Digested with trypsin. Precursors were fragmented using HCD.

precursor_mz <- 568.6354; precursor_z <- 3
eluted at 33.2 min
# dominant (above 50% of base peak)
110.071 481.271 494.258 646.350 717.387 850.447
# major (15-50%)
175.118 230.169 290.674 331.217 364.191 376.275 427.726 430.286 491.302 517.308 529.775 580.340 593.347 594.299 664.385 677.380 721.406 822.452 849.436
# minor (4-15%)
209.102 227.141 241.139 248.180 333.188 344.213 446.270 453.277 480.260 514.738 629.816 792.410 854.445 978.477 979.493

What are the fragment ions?
y1 (175.118) | y3 (333.188) | y4 (446.270) | y5 (517.308) | y6 (646.350) | y7 (717.387) | y8 (854.445) | y8^2+ (427.726) | b1 (331.217) | b2 (430.286) | b3 (593.347) | b4 (664.385) | b5 (721.406) | b6 (850.447) | b7^2+ (494.258) | b8^2+ (529.775) | b9^2+ (594.299) | b10^2+ (629.816) | a6 (822.452) | internal HA (209.102) | immonium H (110.071) | tag ion (230.169)

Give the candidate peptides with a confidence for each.
[TMT6plex]-TVYAGEHAEAIASR, probability 99%

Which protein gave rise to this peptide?
Spectrin beta chain, non-erythrocytic 4 (SPTBN4, Q9H254, Homo sapiens), residues 1903 to 1916 (shared; other genes: 1).

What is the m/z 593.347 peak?
The peak at m/z 593.347 is b3: the first 3 residues (TVY), charge 1+.

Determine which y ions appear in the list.
y1, y3, y4, y5, y6, y7 and y8.

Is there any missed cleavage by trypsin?
Zero.